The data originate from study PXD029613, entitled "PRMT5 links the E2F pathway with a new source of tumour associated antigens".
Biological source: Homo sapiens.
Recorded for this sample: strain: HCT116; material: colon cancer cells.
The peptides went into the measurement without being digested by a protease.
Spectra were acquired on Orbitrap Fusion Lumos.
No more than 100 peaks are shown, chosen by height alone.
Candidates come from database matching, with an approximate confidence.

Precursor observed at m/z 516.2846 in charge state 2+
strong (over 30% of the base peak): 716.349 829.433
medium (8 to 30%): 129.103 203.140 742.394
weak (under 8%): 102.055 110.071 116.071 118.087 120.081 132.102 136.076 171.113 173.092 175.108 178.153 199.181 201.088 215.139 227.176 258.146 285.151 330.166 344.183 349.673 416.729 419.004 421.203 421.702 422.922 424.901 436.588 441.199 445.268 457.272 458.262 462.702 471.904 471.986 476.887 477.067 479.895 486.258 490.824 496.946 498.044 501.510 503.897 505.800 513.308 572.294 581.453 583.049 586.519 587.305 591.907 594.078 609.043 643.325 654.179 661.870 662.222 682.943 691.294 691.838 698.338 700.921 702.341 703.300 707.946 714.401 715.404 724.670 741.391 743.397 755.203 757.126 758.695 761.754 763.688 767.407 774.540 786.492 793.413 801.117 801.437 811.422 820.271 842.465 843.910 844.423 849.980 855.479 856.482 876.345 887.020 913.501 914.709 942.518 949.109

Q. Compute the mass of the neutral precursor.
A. Using (m/z − 1.00728) × 2, the mass is 1030.555 Da.

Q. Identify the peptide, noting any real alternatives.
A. KEEVTELLA
Probability correct: 99%

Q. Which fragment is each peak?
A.
y2	203.140
y4	445.268
b2	258.146
b4	486.258
b5	587.305
b6	716.349
b7	829.433
b8	942.518
b5-H2O 2+	285.151
b6-H2O	698.338
b6-H2O 2+	349.673
b7-H2O	811.422
a4	458.262
a7	801.437
internal LL-CO	199.181
internal LL	227.176
internal EVT	330.166
internal TEL	344.183
E immonium	102.055

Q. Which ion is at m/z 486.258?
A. The m/z 486.258 peak is b4, meaning the first 4 residues (KEEV), charge 1+.

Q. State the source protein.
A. DNA-directed RNA polymerases I, II, and III subunit RPABC1 (POLR2E, P19388), residues 153 to 161.